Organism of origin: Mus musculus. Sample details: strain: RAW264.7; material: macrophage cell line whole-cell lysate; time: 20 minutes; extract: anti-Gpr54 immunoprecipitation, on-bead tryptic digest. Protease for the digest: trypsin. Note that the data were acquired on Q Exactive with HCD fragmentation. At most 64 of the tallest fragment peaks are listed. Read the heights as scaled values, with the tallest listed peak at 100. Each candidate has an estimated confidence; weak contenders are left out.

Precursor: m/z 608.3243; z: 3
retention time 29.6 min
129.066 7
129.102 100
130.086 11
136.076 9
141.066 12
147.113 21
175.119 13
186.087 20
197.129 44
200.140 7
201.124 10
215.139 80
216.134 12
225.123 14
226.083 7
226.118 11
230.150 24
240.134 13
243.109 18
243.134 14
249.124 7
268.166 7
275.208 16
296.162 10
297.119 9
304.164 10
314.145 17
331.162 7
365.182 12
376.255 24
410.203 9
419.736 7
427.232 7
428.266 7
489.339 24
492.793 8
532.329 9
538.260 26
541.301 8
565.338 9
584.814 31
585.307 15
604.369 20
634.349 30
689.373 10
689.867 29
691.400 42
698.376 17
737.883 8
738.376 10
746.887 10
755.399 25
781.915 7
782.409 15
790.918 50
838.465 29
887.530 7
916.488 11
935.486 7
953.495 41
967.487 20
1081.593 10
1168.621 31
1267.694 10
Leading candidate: ELANQVSKDFSDITKK [99%]
Chemical formula: C79H131N21O28; Calculated mass: 1821.9472 Da; Matched intensity: 77%; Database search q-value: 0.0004; Protein's organism: Mus musculus; Precursor neutral mass: 1821.951 Da
Ion assignments: 147.113 -> y1; 275.208 -> y2; 376.255 -> y3; 489.339 -> y4; 604.369 -> y5; 691.400 -> y6; 838.465 -> y7; 419.736 -> y7^2; 953.495 -> y8; 1081.593 -> y9; 541.301 -> y9^2; 1168.621 -> y10; 584.814 -> y10^2; 1267.694 -> y11; 634.349 -> y11^2; 698.376 -> y12^2; 755.399 -> y13^2; 790.918 -> y14^2; 243.134 -> b2; 129.102 -> y1-18; 130.086 -> y1-17; 935.486 -> y8-18; 689.373 -> y12-18^2; 689.867 -> y12-17^2; 746.887 -> y13-17^2; 781.915 -> y14-18^2; 782.409 -> y14-17^2; 225.123 -> b2-18; 296.162 -> b3-18; 410.203 -> b4-18; 538.260 -> b5-18; 967.487 -> b9-18; 215.139 -> a2; 186.087 -> internal AN; 216.134 -> internal SK; 230.150 -> internal TK; 243.109 -> internal NQ; 314.145 -> internal ANQ; 331.162 -> internal SKD; 427.232 -> internal LANQ